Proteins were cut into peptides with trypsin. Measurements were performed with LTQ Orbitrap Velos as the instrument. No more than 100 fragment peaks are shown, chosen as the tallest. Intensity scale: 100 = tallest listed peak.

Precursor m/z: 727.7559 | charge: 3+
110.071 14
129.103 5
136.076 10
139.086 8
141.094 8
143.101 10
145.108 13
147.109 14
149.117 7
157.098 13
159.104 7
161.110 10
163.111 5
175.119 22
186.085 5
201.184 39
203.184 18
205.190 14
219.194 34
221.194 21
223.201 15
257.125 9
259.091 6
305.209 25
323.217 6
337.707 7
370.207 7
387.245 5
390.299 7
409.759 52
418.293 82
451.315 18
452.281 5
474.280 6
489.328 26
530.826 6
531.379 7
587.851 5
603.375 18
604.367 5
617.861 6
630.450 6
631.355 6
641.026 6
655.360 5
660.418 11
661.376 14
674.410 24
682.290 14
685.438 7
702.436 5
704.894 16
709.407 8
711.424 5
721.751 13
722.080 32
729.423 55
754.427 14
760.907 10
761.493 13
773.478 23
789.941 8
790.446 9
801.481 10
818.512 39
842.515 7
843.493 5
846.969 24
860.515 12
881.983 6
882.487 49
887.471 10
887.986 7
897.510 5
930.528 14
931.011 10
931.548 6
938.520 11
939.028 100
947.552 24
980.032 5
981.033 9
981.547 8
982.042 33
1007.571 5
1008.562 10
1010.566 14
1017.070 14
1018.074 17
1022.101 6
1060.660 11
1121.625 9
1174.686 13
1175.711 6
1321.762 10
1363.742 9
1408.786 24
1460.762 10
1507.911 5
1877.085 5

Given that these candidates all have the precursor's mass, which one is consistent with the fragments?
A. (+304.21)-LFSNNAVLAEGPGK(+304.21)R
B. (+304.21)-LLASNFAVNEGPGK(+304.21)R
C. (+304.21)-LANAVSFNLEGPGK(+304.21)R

C fits best. The number of matched b and y ions is 9 for A, 10 for B and 27 for C.

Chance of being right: 0.99
Fragment annotation: y1 (175.119); y4 (761.493); y5 (818.512); y5^2+ (409.759); y6 (947.552); y6^2+ (474.280); y7 (1060.660); y7^2+ (530.826); y8 (1174.686); y8^2+ (587.851); y9 (1321.762); y9^2+ (661.376); y10 (1408.786); y10^2+ (704.894); y11^2+ (754.427); y12^2+ (789.941); y13^2+ (846.969); y14^2+ (882.487); b1 (418.293); b2 (489.328); b3 (603.375); b4 (674.410); b5 (773.478); b6 (860.515); b7 (1007.571); b8 (1121.625); b10 (1363.742); y5-NH3 (801.481); y6-NH3 (930.528); b6-H2O (842.515); b6-NH3 (843.493); a1 (390.299); prec-H2O^3+ (721.751); prec-NH3^3+ (722.080); internal-AN (186.085); internal-ANA (257.125); tag ion (305.209); y12^2+ iso1 (790.446)